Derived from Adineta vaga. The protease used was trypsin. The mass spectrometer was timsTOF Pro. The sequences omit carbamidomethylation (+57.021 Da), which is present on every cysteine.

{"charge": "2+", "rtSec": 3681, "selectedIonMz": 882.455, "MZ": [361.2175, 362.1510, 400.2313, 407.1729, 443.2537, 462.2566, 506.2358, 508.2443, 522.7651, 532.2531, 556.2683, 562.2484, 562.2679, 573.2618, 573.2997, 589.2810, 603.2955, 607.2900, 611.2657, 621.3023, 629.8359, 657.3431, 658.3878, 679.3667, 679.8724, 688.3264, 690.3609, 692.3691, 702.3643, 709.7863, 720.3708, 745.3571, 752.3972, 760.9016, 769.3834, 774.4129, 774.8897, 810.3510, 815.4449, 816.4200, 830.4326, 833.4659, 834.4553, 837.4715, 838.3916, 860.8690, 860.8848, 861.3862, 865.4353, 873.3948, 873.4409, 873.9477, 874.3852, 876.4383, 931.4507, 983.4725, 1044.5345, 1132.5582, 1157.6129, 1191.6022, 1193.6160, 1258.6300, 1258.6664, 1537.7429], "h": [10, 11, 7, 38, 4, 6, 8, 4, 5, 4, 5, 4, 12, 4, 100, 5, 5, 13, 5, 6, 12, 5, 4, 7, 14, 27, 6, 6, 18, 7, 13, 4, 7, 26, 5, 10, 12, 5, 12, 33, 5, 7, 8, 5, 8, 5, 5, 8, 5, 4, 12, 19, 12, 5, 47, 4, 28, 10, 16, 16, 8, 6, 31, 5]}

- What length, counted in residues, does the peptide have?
  It contains 15 residues.

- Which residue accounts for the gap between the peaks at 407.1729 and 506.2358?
  Gap of 99.0629 observed, consistent with residue mass 99.0684 for valine (V).

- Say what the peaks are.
  361.22: y3 +SVR | 573.30: y5 +PD | 688.33: y6 +D | 816.42: y7 +K | 931.45: y8 +D | 1044.53: y9 +I | 522.77: y9^2 | 1157.61: y10 +L | 1258.67: y11 +T | 629.84: y11^2 | 679.37: y12^2 +V | 760.90: y13^2 +Y | 407.17: b3 +GWY | 506.24: b4 +V | 607.29: b5 +T | 720.37: b6 +L | 833.47: b7 +I | 1191.60: b10 +DKD | 556.27: y5-NH3 | 752.40: y13-NH3^2 | 589.28: b5-H2O | 702.36: b6-H2O | 815.44: b7-H2O | 873.44: p-H2O^2 | 873.95: p-NH3^2 | 443.25: internal TLID

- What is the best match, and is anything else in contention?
  1. GWYVTLIDKDPDSVR (near certain)

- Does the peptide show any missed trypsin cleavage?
  1, C-terminal to K9.

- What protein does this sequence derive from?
  C2H2-type domain-containing protein (EDS130_LOCUS27797, A0A814ZSL6, Adineta ricciae), residues 417 to 431; it is shared, with other genes numbering 2.